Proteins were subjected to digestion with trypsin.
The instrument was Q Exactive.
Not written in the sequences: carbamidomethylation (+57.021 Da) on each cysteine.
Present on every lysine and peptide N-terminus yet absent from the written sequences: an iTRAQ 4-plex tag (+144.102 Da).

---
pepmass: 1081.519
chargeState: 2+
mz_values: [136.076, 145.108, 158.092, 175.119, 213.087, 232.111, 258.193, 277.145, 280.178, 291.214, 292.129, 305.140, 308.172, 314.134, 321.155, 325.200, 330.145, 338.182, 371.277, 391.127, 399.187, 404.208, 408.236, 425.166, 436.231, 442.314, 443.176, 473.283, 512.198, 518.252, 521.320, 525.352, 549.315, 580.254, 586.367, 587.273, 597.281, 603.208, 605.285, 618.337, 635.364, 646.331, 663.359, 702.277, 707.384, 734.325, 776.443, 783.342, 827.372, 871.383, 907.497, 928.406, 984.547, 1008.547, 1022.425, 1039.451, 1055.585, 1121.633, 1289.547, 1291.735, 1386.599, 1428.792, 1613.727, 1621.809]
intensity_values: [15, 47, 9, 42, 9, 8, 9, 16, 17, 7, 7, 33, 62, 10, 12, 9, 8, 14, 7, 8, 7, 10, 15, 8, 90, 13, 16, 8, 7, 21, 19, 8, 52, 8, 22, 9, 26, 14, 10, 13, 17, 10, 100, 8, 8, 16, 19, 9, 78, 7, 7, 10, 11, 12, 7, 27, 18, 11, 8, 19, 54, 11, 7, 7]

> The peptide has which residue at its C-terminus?
Residue: arginine (R).

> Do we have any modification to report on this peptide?
No, there is none to report.

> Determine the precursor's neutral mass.
2161.023 Da = 2 × (m/z − 1.00728).

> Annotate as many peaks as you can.
175.119 → y1
338.182 → y2
597.281 → y4
827.372 → y6
1039.451 → y8
1289.547 → y10
1386.599 → y11
1613.727 → y13
308.172 → b1
436.231 → b2
549.315 → b3
663.359 → b4
776.443 → b5
158.092 → y1-NH3
321.155 → y2-NH3
580.254 → y4-NH3
1022.425 → y8-NH3
646.331 → b4-NH3
280.178 → a1
408.236 → a2
521.320 → a3
635.364 → a4
213.087 → PD internal
314.134 → PDT internal
391.127 → TEC internal
443.176 → PDTE internal
603.208 → PDTEC internal
702.277 → PDTECV internal
136.076 → Imm-Y
145.108 → intact tag

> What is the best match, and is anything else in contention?
1) YQLNLPSYPDTECVYR, 0.99

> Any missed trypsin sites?
There are none.

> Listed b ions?
b1, b2, b3, b4 and b5.

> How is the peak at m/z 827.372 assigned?
At m/z 827.372: y6, corresponding to the last 6 residues (TECVYR), charge 1+.

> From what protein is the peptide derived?
NAD(P)H-hydrate epimerase (Naxe, Q8K4Z3), residues 265 to 280.